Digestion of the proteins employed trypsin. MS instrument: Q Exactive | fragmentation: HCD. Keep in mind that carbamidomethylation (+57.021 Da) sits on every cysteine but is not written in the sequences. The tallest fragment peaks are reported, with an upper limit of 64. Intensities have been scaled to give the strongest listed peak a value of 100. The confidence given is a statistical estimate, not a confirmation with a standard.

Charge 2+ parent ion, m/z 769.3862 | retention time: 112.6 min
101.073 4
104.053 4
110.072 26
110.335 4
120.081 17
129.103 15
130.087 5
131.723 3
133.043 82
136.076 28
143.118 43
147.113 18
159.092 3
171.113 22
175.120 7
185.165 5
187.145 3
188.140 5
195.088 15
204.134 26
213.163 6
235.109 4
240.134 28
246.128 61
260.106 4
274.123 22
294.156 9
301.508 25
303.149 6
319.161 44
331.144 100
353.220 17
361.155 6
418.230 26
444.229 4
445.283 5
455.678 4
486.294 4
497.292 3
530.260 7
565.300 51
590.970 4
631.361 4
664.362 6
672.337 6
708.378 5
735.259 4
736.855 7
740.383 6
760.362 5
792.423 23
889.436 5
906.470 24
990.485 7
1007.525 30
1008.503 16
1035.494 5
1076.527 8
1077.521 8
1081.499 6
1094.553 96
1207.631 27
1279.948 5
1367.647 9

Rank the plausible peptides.
AVCISTNGAVFVN(deam)GK
Conf.: firm, 99%

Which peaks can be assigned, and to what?
120.081 is F immonium, 129.103 is y1-H2O, 130.087 is y1-NH3, 133.043 is C(cam) immonium, 143.118 is a2, 147.113 is y1, 171.113 is b2, 204.134 is y2, 246.128 is int(CI-CO), 260.106 is int(VC), 274.123 is int(CI), 303.149 is a3, 319.161 is y3, 331.144 is b3, 361.155 is int(CIS), 418.230 is y4, 444.229 is b4, 565.300 is y5, 664.362 is y6, 792.423 is y8, 889.436 is y9-NH3, 906.470 is y9, 990.485 is y10-NH3, 1007.525 is y10, 1076.527 is y11-H2O, 1077.521 is y11-NH3, 1094.553 is y11, 1207.631 is y12, 1367.647 is y13